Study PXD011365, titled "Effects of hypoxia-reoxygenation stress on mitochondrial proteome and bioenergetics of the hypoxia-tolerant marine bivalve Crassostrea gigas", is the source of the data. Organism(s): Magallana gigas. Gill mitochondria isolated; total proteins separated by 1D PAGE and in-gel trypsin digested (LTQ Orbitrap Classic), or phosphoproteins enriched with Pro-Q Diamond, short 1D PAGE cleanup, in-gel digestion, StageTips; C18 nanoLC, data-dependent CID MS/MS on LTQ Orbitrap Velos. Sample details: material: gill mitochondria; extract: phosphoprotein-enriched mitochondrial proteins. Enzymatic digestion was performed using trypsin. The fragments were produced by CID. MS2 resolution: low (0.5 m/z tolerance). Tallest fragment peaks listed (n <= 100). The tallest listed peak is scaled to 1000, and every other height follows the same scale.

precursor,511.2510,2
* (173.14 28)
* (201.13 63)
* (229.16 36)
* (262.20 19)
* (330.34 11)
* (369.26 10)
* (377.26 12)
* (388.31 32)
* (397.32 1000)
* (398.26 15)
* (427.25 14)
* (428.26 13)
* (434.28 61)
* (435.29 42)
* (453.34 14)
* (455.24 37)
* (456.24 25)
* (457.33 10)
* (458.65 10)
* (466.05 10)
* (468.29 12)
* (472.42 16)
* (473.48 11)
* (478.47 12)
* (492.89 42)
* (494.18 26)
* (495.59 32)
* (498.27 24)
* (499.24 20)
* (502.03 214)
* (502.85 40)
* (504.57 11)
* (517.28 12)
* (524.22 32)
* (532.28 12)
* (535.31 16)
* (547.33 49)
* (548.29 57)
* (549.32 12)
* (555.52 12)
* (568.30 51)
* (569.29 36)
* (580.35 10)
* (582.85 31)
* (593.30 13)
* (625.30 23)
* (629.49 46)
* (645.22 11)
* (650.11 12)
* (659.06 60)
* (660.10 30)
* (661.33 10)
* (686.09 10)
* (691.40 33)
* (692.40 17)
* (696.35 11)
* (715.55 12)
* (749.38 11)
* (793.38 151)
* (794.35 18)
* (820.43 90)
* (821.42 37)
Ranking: {"DLPATFDSR": "almost certain, 99%"}
Modified residues: none | Elemental formula: C44H68N12O16 | Share of listed intensity explained: 55% | Cleavages seen: 3 of 8 | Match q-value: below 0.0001 | Residues the ladder does not order: D1-L2, P3-A4, F6-R9
Peak labels:
- 524.22: y4+
- 625.30: y5+
- 793.38: y7+
- 229.16: b2+
- 498.27: b5+
- 201.13: a2+
- 397.32: b4+ or y7++
- 502.03: precursor-H2O++
- 794.35: y7+ M+1